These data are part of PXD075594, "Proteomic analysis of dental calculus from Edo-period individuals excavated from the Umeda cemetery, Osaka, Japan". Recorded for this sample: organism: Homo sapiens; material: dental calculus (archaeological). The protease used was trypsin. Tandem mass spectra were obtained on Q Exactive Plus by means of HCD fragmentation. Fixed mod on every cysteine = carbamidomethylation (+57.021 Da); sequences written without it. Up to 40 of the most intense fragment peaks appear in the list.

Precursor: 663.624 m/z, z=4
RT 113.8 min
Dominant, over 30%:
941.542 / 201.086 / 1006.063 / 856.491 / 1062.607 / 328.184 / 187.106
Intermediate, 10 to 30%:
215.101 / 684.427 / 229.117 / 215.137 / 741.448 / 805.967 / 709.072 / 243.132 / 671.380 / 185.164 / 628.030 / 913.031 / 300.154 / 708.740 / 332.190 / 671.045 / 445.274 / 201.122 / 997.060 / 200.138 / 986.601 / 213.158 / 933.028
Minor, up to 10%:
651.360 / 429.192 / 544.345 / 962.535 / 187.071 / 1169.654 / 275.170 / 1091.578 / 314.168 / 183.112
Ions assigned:
275.170 y3
332.190 y4
445.274 y5
544.345 y6
986.601 y10
684.427 y13(2+)
741.448 y14(2+)
805.967 y15(2+)
856.491 y16(2+)
913.031 y17(2+)
941.542 y18(2+)
628.030 y18(3+)
1006.063 y19(2+)
671.045 y19(3+)
1062.607 y20(2+)
708.740 y20(3+)
1169.654 y22(2+)
201.086 b2
314.168 b3
429.192 b4
200.138 y2-H2O
201.122 y2-NH3
933.028 y18-NH3(2+)
997.060 y19-H2O(2+)
185.164 int. VL-CO
187.071 int. EG
187.106 int. DV-CO
213.158 int. VL
215.101 int. DV
215.137 int. LT
229.117 int. ID
243.132 int. EI
300.154 int. LEG
328.184 int. IDV
671.380 y19(3+)+i
709.072 y20(3+)+i
Peptide: AEIDVLEGLTENPKRPFVVVLGGAK, probability 99%
Elemental formula: C120H199N31O36
Calculated mass: 2650.4694 Da
Explained intensity: 97%
Neutral mass: 2650.467 Da
Order not fixed by the main ion series: A1-E2, P13-R15, P16-V19, G23-K25